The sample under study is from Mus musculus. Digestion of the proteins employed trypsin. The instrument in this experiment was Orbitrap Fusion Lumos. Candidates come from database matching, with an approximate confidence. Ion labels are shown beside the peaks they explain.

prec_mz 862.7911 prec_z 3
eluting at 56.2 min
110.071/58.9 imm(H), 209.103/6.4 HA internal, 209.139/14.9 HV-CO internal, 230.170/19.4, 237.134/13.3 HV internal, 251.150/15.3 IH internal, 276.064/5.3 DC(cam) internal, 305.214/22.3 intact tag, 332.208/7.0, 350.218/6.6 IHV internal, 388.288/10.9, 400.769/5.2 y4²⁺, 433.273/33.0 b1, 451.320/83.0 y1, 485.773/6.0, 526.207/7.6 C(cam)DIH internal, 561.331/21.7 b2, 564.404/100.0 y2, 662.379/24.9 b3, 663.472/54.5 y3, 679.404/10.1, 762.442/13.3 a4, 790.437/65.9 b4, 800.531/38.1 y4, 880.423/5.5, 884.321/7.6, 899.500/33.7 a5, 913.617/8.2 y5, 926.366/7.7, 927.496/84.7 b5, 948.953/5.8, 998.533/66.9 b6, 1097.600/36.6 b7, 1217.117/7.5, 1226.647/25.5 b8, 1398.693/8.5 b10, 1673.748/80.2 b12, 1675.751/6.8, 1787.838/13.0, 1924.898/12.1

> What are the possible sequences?
(tmtpro)-QQTQHAVEGDC(cam)DIHVLK(tmtpro)
Reliability: very high
Next best: -

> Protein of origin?
Alpha-2-HS-glycoprotein (AHSG, P12763, Bos taurus), residues 104 to 120.